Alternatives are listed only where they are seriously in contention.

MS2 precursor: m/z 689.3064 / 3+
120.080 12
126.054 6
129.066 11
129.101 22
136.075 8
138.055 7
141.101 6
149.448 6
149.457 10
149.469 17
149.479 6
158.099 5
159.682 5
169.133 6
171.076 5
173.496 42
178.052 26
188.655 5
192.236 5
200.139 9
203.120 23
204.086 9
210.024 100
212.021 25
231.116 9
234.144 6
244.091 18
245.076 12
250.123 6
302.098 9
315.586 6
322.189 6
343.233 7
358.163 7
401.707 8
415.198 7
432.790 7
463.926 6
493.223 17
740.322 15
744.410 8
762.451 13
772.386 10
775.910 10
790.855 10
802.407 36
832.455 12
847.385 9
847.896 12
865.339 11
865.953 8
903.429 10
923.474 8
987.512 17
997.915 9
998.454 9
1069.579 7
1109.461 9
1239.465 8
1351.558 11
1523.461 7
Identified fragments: 250.123 y2, 493.223 y4, 865.339 y7, 1351.558 y11, 740.322 y12 2+, 790.855 y13 2+, 847.385 y14 2+, 129.066 b2, 244.091 b3, 129.101 y1-H2O
First choice: AGDELTKIEDEDEQGWCK [0.90]
Modifications: none; Molecular formula: C86H132N22O35S; Cleavages seen: 9 of 17; Protein match: Protein kinase C and casein kinase substrate in neurons protein 2 (Pacsin2, Q9WVE8); Species: Mus musculus; Residues whose order the peaks leave open: A1-G2, I8-E11, D12-Q14, G15-W16, C17-K18

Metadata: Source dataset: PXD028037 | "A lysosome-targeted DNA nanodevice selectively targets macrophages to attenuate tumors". Sample: Mus musculus. Peptides were produced with trypsin as the protease. Instrument: Orbitrap Fusion Lumos (fragmentation by HCD).